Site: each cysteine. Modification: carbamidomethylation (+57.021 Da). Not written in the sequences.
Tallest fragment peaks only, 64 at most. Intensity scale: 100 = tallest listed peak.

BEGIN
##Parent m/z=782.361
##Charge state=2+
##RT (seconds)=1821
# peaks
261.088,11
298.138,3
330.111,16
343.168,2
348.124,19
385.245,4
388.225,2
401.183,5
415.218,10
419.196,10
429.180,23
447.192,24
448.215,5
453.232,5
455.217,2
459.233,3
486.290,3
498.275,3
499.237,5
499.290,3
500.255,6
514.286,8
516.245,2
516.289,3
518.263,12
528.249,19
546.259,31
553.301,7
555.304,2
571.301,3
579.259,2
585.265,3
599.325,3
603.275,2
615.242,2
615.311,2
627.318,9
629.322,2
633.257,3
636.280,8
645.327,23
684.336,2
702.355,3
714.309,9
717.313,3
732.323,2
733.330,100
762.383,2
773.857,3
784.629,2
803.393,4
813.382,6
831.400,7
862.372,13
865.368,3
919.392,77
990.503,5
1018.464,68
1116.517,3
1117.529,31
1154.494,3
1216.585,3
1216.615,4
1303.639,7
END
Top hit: MESVVVGEPGMSEGR - 99%
PTMs: none | Monoisotopic mass: 1562.7069 Da | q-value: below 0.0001 | Species: Caulobacter vibrioides
Assignments: b2+ at 261.088, b3-H2O+ at 330.111, y3-H2O+ at 343.168, b3+ at 348.124, SVVV internal at 385.245, ESVV internal at 415.218, a4+ at 419.196, b4-H2O+ at 429.180, b4+ at 447.192, y4+ at 448.215, a5+ at 518.263, b5-H2O+ at 528.249, b5+ at 546.259, y5+ at 579.259, b6-H2O+ at 627.318, y6+ at 636.280, b6+ at 645.327, b7-H2O+ at 684.336, b7+ at 702.355, y7+ at 733.330, precursor-NH3++ at 773.857, a8+ at 803.393, b8-H2O+ at 813.382, b8+ at 831.400, y8+ at 862.372, y9+ at 919.392, y10+ at 1018.464, b11+ at 1116.517, y11+ at 1117.529, y12+ at 1216.585, y13+ at 1303.639

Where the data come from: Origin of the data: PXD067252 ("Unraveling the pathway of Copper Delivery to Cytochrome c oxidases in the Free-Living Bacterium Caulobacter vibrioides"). Sample source (organism): Caulobacter vibrioides NA1000. Sample details: strain: NA1000; material: whole cells. The proteins were cleaved with trypsin. Spectrometer: timsTOF Pro.